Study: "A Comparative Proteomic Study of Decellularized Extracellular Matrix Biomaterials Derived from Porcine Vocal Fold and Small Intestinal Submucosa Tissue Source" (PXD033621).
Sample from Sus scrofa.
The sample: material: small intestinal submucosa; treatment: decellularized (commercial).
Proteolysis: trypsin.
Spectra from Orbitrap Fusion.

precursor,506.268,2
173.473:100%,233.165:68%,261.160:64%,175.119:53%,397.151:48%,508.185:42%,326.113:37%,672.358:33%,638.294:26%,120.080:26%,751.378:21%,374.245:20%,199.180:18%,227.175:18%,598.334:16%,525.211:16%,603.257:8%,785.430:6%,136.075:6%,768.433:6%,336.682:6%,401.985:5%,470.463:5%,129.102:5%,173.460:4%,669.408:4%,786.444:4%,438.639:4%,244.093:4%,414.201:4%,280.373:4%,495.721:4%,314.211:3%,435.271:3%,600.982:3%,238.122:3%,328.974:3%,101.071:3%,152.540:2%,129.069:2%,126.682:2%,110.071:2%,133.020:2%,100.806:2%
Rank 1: LFIIQAC[+47.9847]R 45%; else IFIIQAC[+47.9847]R 45%
Measured neutral mass: 1010.521 Da
Ions assigned (top candidate):
101.071 imm(Q)
120.080 imm(F)
175.119 y1
199.180 int II-CO
227.175 int II
233.165 a2
261.160 b2
326.113 y2
374.245 b3
397.151 y3
508.185 y4-NH3
525.211 y4
638.294 y5
751.378 y6